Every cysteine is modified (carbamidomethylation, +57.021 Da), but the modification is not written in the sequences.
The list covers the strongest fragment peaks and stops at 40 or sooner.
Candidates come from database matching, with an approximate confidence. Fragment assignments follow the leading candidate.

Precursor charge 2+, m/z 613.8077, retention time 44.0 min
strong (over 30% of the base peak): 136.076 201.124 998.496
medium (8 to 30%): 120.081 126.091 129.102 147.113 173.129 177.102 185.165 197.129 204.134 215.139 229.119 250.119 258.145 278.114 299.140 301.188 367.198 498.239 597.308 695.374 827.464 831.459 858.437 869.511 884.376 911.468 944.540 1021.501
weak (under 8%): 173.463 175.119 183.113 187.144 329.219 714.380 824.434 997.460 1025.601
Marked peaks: 129.10 y1-H2O; 136.08 imm Y; 147.11 y1; 201.12 a2; 204.13 y2; 229.12 b2; 367.20 y3; 498.24 y4; 597.31 y5; 824.43 y7; 911.47 y8; 998.50 y9
Candidate peptides:
#1 DLSSNIVMYGK (0.99)
Modifications: none
Formula: C53H87N13O18S
Theoretical neutral mass: 1225.6013 Da
Mass error: -0.3 ppm

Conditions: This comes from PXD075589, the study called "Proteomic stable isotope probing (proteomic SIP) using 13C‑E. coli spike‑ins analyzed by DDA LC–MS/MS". Conditions of this sample: organism: mouse gut microbiome with Escherichia coli spike-in; material: feces peptides spiked with E. coli peptides; treatment: 13C-labeled E. coli peptide spike-in; dose: 2 atom% 13C. The proteins had been digested by trypsin. Mass spectrometer: Orbitrap Fusion. Fragmentation method: HCD.